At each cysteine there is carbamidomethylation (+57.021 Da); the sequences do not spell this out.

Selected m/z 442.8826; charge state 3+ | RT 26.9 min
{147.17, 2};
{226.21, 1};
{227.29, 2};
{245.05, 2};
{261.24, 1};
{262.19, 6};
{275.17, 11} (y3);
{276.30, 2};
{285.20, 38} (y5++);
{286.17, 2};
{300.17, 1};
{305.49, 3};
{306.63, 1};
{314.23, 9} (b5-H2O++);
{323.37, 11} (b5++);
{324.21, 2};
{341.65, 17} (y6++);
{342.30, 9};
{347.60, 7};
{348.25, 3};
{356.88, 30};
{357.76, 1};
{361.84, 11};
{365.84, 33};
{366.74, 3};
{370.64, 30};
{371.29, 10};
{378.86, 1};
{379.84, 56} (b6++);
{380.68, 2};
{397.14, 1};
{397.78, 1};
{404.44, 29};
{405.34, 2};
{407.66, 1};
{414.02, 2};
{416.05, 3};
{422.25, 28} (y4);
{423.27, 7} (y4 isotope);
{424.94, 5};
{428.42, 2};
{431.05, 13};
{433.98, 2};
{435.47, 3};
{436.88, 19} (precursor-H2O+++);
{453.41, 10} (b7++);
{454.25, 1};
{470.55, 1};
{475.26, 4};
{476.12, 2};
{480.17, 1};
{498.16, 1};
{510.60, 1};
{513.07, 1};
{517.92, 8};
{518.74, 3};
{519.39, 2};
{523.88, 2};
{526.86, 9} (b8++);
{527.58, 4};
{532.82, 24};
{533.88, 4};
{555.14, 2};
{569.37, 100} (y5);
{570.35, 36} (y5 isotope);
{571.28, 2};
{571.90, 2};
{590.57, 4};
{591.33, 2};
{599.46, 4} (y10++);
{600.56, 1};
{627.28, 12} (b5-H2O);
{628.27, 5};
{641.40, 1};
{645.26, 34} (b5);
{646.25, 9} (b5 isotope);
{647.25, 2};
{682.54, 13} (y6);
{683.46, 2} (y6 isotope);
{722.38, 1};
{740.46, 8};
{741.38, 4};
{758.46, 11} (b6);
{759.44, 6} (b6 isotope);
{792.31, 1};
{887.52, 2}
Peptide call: ERDDEIFFGAK
How sure: 99%
Monoisotopic mass: 1325.6252 Da
Error: +0.6 ppm
Matched intensity: 58%
Bond coverage: 5 of 10
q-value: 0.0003
Residues whose order the peaks leave open: R2-E5, G9-K11

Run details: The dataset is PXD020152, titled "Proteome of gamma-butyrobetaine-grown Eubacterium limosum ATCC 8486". Source organism: Eubacterium limosum. Sample conditions: strain: ATCC 8486; genome: CP019962.1; material: cells; treatment: gamma-butyrobetaine as growth substrate; dose: 50 mM; medium: defined anaerobic low salt medium. Proteolysis: trypsin. Instrument used: Orbitrap Fusion. Fragment m/z values are accurate only to about 0.5.